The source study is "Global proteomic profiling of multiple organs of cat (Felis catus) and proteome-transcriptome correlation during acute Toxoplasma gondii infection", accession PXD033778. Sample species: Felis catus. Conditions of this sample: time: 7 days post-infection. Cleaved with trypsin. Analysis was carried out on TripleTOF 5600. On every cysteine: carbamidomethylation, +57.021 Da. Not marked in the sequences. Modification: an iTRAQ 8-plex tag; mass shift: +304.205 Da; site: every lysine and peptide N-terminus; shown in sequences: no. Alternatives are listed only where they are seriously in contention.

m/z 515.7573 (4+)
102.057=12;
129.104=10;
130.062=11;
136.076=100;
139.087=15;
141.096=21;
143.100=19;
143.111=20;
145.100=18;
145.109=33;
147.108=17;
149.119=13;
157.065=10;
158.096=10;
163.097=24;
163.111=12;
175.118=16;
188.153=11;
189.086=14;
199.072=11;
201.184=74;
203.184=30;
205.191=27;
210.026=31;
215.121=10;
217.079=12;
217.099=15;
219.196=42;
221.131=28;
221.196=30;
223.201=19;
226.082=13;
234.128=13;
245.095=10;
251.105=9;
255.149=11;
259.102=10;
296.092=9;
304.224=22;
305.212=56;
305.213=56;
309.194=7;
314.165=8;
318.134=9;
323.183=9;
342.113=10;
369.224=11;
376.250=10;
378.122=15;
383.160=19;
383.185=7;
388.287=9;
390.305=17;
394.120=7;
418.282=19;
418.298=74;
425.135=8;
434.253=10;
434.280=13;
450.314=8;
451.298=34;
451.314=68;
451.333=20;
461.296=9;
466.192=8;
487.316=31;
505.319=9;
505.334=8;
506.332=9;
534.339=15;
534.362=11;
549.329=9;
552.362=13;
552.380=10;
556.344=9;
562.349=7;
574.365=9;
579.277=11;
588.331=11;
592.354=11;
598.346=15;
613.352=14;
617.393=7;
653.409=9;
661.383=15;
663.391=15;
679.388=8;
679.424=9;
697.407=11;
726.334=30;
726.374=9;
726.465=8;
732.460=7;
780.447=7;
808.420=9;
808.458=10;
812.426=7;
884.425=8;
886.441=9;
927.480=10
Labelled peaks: {"451.314": "y1 +K", "598.346": "y2 +M[Oxidation]", "418.298": "b1 +L", "505.334": "b2 +S", "592.354": "b3 +S", "679.388": "b4 +S", "808.420": "b5 +E", "434.280": "y1-NH3", "487.316": "b2-H2O", "661.383": "b4-H2O", "390.305": "a1", "394.120": "int DDY", "136.076": "immonium Y", "305.212": "tag ion"}
Putative peptide: LSSSENFDDYM[Oxidation]K, firm
Mods: oxidation on M11 | Monoisotopic mass: 2059.0029 Da | Precursor error: -1.4 ppm | Share of listed intensity explained: 25% | Backbone bonds with an ion: 7 of 11 | Taxon: Felis catus | Residues whose order the peaks leave open: N6-Y10